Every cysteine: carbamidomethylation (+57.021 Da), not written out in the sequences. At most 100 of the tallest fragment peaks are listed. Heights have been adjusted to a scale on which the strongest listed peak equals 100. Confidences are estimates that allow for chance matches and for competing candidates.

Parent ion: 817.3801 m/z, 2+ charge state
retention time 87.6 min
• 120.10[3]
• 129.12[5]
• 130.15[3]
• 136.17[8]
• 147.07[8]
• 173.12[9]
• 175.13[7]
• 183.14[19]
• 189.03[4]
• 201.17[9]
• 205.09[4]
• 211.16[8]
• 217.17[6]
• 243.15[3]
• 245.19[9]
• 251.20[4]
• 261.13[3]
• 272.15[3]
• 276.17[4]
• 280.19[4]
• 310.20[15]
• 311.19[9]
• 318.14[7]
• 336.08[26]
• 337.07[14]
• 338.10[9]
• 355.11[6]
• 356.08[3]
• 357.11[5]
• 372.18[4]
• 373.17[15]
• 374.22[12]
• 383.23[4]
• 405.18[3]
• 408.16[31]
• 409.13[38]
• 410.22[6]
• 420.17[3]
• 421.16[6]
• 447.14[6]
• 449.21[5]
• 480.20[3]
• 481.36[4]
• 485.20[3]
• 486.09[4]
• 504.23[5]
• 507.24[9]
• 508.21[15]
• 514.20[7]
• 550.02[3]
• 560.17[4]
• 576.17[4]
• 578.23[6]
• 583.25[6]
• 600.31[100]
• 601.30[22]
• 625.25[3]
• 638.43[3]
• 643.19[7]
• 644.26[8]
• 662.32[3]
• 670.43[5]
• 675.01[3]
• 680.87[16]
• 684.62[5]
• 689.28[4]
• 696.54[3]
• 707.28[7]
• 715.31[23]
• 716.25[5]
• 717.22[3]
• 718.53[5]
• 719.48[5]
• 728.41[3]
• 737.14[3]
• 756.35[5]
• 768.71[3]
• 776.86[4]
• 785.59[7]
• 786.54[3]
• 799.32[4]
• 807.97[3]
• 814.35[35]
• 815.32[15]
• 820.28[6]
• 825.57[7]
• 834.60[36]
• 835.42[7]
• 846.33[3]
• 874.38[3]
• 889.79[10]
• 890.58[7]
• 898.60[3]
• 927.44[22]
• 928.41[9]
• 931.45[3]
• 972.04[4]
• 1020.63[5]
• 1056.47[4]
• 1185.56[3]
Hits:
  MGM[+15.9949]LEEIVDPEAQR | 55%
  M[+15.9949]GMLEEIVDPEAQR | 45%
Organism: Mus musculus | Measured neutral mass: 1632.746 Da
Peak annotations (best match): y1 = 175.13, b2 = 189.03, b3-H2O = 318.14, b3 = 336.08, y3 = 374.22, y7++ = 408.16, a4 = 421.16, b4 = 449.21, y4-H2O = 485.20, b5-H2O = 560.17, b5 = 578.23, y5-NH3 = 583.25, y5 = 600.31, y5 iso1 = 601.30, b6-H2O = 689.28, b6 = 707.28, y6 = 715.31, y6 iso1 = 716.25, y7 = 814.35, y7 iso1 = 815.32, b7 = 820.28, y8 = 927.44, y8 iso1 = 928.41, y9 = 1056.47, y10 = 1185.56

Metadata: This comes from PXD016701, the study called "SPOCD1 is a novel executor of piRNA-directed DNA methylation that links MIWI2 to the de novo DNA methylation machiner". Source organism: Mus musculus. Recorded for this sample: material: foetal testis; time: embryonic day 16.5; genotype: wild type; treatment: benzonase; extract: anti-HA immunoprecipitation. Digestion of the proteins employed trypsin. Fragment spectra were generated by HCD and measured on Orbitrap Fusion Lumos. Fragment m/z values are accurate only to about 0.5.